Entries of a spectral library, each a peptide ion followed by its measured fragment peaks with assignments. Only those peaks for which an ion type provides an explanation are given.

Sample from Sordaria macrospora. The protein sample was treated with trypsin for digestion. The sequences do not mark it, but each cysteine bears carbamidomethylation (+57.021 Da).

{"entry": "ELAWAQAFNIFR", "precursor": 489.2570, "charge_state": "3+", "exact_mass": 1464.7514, "productMz": [101.071,120.081,159.092,175.119,200.103,215.139,230.131,258.125,271.139,305.160,322.187,386.182,435.271,482.242,532.284,549.316,571.286,679.353,696.379,752.385,767.417,895.482,966.519], "rel": [8,100,48,23,11,20,6,24,4,6,22,5,28,20,9,65,5,9,47,7,45,6,9], "label": ["Q immonium","F immonium","W immonium","y1+","int AQ","a2+","int AW-CO","int AW","int AQA","y2-NH3+","y2+","int WAQ","y3+","b4-H2O+","y4-NH3+","y4+","b5+","y5-NH3+","y5+","b7-H2O+","y6+","y7+","y8+"]}
Posterior probability: 0.99

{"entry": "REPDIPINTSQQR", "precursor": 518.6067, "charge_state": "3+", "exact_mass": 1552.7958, "productMz": [158.092,175.119,183.149,211.144,216.098,269.124,303.177,325.187,354.688,358.181,414.211,431.237,463.245,481.204,498.230,583.317,593.302,601.303,611.315,619.316,715.348,716.334,733.359,793.458,821.450,828.432,829.420,846.441,925.480,926.469,935.490,943.498], "rel": [1,6,14,4,3,1,2,5,4,1,1,4,1,2,77,3,1,1,100,18,12,14,65,7,11,3,5,13,2,7,4,12], "label": ["y1-NH3+","y1+","int IP-CO","int IP","int NT","b2-NH3+","y2+","int PIN","b6++","y6-H2O++","y3-NH3+","y3+","y8-H2O++","b4-NH3+","b4+","a5+","b5-H2O+","y5-H2O+","b5+","y5+","y6-H2O+","y6-NH3+","y6+","a7+","b7+","y7-H2O+","y7-NH3+","y7+","y8-H2O+","y8-NH3+","b8+","y8+"]}
Posterior probability: 0.99

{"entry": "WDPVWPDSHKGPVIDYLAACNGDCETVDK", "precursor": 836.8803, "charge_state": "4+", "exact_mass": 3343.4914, "productMz": [232.075,249.160,251.102,262.140,274.119,275.080,277.155,279.098,302.114,312.155,361.208,383.208,392.181,399.166,447.128,462.256,470.239,498.235,565.272,573.285,590.223,590.717,591.302,595.286,656.321,684.316,751.330,856.906,866.354,905.374,923.376,1020.391,1037.424,1039.013,1074.529,1179.433,1180.425,1197.451,1251.464,1268.486,1339.521,1729.832,1875.865,1892.912], "rel": [9,6,6,47,10,10,4,5,46,17,19,41,8,14,6,32,11,30,4,6,5,9,15,6,6,43,48,4,29,5,66,17,100,7,4,6,28,84,15,52,29,11,7,18], "label": ["int AC","int YL-CO","int DY-CO","y2+","a2+","int CN","int YL","int DY","b2+","int DPV","y3+","int PVW","int IDY","b3+","int CNGD","y4+","a4+","b4+","int PDSHK","y5-H2O+","y10-H2O++","y10-NH3++","y5+","int PVWPD","a5+","b5+","y6+","b15-NH3++","y7+","y8-H2O+","y8+","y9-NH3+","y9+","b18++","b19++","y10-H2O+","y10-NH3+","y10+","y11-NH3+","y11+","y12+","b15+","b16-NH3+","b16+"]}
Posterior probability: 0.99

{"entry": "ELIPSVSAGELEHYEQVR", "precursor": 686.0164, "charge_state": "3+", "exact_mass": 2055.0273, "productMz": [159.112,167.081,175.119,185.092,187.071,187.107,215.139,225.123,243.133,266.150,284.160,338.207,345.137,356.218,371.191,402.244,442.226,480.729,531.290,537.271,567.611,665.817,694.352,709.340,793.877,802.387,831.408,841.900,842.401,850.913,942.439,960.449,1073.538,1202.559,1259.602,1330.615,1417.649,1516.728], "rel": [5,16,11,27,3,3,94,18,100,21,9,1,3,5,8,9,4,2,15,2,5,8,31,26,4,7,43,2,9,35,2,39,23,13,67,10,19,31], "label": ["int SV-CO","int PS-H2O","y1+","int PS","int GE","int SV","a2+","b2-H2O+","b2+","y4++","int PSV","b3-H2O+","int SAGE","b3+","int PSVS","y3+","int PSVSA","y7++","y4+","y8++","y15+++","y11++","y5+","y12++","y14-NH3++","y14++","y6+","y15-H2O++","y15-NH3++","y15++","y7-H2O+","y7+","y8+","y9+","y10+","y11+","y12+","y13+"]}
Posterior probability: 0.99

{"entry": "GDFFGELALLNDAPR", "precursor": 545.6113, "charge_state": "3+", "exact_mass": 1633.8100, "productMz": [120.078,175.120,205.098,255.146,272.170,300.155,343.208,458.236,555.252,572.279,685.365,798.449,837.384,869.476], "rel": [100,7,6,9,6,6,52,28,7,96,73,14,7,17], "label": ["F immonium","y1+","int FG","y2-NH3+","y2+","int GEL","y3+","y4+","y5-NH3+","y5+","y6+","y7+","b8+","y8+"]}
Posterior probability: 0.99